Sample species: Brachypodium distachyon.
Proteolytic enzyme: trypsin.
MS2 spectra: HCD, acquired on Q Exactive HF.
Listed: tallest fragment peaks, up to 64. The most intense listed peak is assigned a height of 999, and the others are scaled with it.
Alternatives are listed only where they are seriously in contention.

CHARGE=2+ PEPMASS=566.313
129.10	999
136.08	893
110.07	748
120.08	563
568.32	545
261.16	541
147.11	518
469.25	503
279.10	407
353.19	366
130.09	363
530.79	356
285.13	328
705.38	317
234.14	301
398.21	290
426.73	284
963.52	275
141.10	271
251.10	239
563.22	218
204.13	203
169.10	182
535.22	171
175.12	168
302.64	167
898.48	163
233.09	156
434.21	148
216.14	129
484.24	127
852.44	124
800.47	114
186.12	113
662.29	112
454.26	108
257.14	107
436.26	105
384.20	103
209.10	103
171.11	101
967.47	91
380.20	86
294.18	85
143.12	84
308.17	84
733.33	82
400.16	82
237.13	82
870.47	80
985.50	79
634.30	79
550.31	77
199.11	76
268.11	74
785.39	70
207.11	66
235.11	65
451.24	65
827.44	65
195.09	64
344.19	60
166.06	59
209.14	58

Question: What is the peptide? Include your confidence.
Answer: APYERPALSK
Confidence: confident

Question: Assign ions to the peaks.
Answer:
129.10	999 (y1-H2O)
136.08	893 (imm. Y)
110.07	748 (none)
120.08	563 (none)
568.32	545 (none)
261.16	541 (none)
147.11	518 (y1)
469.25	503 (none)
279.10	407 (none)
353.19	366 (none)
130.09	363 (y1-NH3)
530.79	356 (y9++)
285.13	328 (none)
705.38	317 (none)
234.14	301 (y2)
398.21	290 (none)
426.73	284 (none)
963.52	275 (y8)
141.10	271 (a2)
251.10	239 (none)
563.22	218 (none)
204.13	203 (none)
169.10	182 (b2)
535.22	171 (none)
175.12	168 (none)
302.64	167 (none)
898.48	163 (b8)
233.09	156 (none)
434.21	148 (none)
216.14	129 (y2-H2O)
484.24	127 (none)
852.44	124 (none)
800.47	114 (y7)
186.12	113 (none)
662.29	112 (none)
454.26	108 (none)
257.14	107 (none)
436.26	105 (none)
384.20	103 (none)
209.10	103 (none)
171.11	101 (none)
967.47	91 (none)
380.20	86 (none)
294.18	85 (none)
143.12	84 (none)
308.17	84 (none)
733.33	82 (none)
400.16	82 (none)
237.13	82 (none)
870.47	80 (none)
985.50	79 (b9)
634.30	79 (none)
550.31	77 (none)
199.11	76 (none)
268.11	74 (none)
785.39	70 (b7)
207.11	66 (none)
235.11	65 (none)
451.24	65 (none)
827.44	65 (none)
195.09	64 (none)
344.19	60 (none)
166.06	59 (none)
209.14	58 (none)